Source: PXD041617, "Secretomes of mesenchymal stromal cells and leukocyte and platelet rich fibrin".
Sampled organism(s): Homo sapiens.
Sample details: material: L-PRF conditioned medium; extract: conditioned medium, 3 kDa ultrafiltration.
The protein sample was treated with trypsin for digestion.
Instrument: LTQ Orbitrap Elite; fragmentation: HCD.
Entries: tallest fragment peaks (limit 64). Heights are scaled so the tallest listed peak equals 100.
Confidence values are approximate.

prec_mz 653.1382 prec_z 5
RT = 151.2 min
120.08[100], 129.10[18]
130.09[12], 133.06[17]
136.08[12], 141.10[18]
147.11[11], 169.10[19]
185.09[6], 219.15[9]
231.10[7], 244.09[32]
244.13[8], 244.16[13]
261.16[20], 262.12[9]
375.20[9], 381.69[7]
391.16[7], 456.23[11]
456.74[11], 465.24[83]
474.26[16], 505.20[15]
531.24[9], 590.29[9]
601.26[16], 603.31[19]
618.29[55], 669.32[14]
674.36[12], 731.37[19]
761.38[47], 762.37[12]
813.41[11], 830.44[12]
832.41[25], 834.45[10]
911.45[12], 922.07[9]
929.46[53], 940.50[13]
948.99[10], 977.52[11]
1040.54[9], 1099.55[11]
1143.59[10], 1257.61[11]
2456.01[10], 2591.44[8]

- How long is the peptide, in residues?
  It has 29 residues.

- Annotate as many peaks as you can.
  y1	147.11
y2	261.16
y4	474.26
y5	603.31
y6	674.36
y7	761.38
y8	832.41
y9	929.46
y9^2	465.24
y15^2	834.45
y17^2	948.99
y20^2	1099.55
y21^3	762.37
b2	244.09
b3	391.16
b4	505.20
b5	618.29
b6	731.37
b7	830.44
b8	977.52
y1-H2O	129.10
y1-NH3	130.09
y2-NH3	244.13
y9-H2O	911.45
y9-H2O^2	456.23
y17-NH3^2	940.50
y19-NH3^2	1040.54
y23-NH3^2	1257.61
b5-NH3	601.26
b7-NH3	813.41
a5	590.29
internal PA-CO	141.10
internal PA	169.10
internal PS	185.09
internal TE	231.10
internal FN	262.12
imm(F)	120.08

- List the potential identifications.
  DQFNLIVFSTEATQWRPSLVPASAENVNK [near certain, 99%]

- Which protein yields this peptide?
  Inter-alpha-trypsin inhibitor heavy chain H4 (ITIH4, Q14624), residues 308 to 336.

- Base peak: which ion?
  The ion at m/z 120.08 is imm(F), corresponding to the immonium ion of phenylalanine.